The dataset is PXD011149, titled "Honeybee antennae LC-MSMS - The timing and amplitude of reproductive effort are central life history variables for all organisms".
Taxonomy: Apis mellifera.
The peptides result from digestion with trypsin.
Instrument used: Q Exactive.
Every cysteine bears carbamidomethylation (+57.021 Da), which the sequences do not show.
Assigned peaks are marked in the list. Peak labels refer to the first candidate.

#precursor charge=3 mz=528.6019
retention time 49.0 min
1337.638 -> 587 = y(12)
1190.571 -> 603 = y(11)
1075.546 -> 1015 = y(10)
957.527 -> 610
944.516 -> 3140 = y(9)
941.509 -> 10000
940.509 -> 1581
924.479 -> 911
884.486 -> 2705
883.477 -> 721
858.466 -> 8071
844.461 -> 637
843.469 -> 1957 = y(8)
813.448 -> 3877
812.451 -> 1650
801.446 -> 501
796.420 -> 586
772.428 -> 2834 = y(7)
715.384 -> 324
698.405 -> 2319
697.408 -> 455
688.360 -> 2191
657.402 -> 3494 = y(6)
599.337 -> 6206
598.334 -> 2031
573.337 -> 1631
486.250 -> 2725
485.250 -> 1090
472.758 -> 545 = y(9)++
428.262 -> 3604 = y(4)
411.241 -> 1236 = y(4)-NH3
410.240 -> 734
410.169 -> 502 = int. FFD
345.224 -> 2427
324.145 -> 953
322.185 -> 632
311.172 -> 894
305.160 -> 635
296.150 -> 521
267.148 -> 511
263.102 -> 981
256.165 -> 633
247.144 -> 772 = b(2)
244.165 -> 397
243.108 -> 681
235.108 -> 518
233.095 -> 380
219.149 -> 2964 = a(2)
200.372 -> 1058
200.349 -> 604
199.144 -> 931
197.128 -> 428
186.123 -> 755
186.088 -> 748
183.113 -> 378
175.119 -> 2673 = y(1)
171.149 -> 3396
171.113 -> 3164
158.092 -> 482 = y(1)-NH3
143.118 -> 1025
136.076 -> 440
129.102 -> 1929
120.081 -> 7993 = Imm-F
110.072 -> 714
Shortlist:
#1 VFFDMTADTKPVGR 99%
PTMs: none
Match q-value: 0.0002
Taxon: Apis mellifera
Neutral mass: 1582.784 Da
Stretches of unproven order: V1-F2, T9-K10, P11-G13